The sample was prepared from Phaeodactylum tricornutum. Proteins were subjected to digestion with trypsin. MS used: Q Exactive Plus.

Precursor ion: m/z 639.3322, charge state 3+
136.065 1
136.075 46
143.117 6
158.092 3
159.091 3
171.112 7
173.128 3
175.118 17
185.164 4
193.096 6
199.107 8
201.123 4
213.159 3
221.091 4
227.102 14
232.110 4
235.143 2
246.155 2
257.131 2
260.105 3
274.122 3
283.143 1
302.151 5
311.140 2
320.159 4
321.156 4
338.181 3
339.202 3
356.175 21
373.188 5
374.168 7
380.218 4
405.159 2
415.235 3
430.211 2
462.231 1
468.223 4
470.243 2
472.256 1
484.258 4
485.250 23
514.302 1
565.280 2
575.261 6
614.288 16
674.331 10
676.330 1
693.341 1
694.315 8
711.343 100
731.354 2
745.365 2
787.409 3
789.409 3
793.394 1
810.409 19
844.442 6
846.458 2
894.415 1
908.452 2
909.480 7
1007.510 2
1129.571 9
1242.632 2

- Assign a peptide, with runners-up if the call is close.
  VAMLC[Carbamidomethyl]VIGYVVPEFYR
Estimated confidence: 99%

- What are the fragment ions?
  Y immonium (136.075) | a2 (143.117) | y1-17 (158.092) | b2 (171.112) | y1 (175.118) | int(VI-28) (185.164) | int(GY-28) (193.096) | int(PE-28) (199.107) | int(VI) (213.159) | int(GY) (221.091) | int(PE) (227.102) | int(C[Carbamidomethyl]V-28) (232.110) | int(C[Carbamidomethyl]V) (260.105) | int(LC[Carbamidomethyl]) (274.122) | b3 (302.151) | int(GYV) (320.159) | y2-17 (321.156) | y2 (338.181) | y5^2+ (356.175) | int(LC[Carbamidomethyl]V) (373.188) | int(PEF) (374.168) | int(MLC[Carbamidomethyl]) (405.159) | b4 (415.235) | int(C[Carbamidomethyl]VIG) (430.211) | y3-17 (468.223) | y3 (485.250) | y9^2+ (565.280) | b5 (575.261) | y4 (614.288) | b6 (674.331) | y5-18 (693.341) | y5-17 (694.315) | y5 (711.343) | b7 (787.409) | y6-17 (793.394) | y6 (810.409) | b8 (844.442) | y7 (909.480) | b9 (1007.510) | y9 (1129.571) | y10 (1242.632)

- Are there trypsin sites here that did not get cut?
  It has none.

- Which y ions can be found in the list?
  y1, y2, y3, y4, y5, y6, y7, y9 and y10.

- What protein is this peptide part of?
  Protein fucoxanthin chlorophyll a/c protein (PTTT1_LOCUS43426, A0A8J9X5X0), residues 73 to 88; the same sequence is also encoded elsewhere (other genes: 1).